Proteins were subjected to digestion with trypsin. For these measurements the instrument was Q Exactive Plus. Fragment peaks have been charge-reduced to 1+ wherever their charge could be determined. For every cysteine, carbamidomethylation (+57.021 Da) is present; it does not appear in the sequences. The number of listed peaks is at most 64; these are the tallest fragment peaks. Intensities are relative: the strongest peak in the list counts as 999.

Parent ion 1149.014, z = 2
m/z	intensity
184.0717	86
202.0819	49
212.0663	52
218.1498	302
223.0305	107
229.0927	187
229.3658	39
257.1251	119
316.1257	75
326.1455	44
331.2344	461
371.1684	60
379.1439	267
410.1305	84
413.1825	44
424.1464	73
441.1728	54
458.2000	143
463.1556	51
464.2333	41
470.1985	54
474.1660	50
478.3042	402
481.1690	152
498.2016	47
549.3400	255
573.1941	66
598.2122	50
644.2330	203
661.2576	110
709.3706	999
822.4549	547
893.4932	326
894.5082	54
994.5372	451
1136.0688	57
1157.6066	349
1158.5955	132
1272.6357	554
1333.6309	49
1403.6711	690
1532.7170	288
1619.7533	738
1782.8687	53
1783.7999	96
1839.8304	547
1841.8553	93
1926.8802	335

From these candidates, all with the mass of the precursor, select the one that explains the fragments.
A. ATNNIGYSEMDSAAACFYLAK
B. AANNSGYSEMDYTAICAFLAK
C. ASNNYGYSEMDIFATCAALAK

It's B: AANNSGYSEMDYTAICAFLAK.

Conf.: 0.99
Ion assignments:
m/z 184.0717: int NS-H2O
m/z 202.0819: int NS
m/z 218.1498: y2+
m/z 229.0927: int NN
m/z 257.1251: b3+
m/z 316.1257: int NNS
m/z 331.2344: y3+
m/z 371.1684: b4+
m/z 379.1439: int CAF
m/z 441.1728: b5-NH3+
m/z 458.2000: b5+
m/z 478.3042: y4+
m/z 549.3400: y5+
m/z 661.2576: b7-NH3+
m/z 709.3706: y6+
m/z 822.4549: y7+
m/z 893.4932: y8+
m/z 994.5372: y9+
m/z 1157.6066: y10+
m/z 1272.6357: y11+
m/z 1403.6711: y12+
m/z 1532.7170: y13+
m/z 1619.7533: y14+
m/z 1839.8304: y16+
m/z 1926.8802: y17+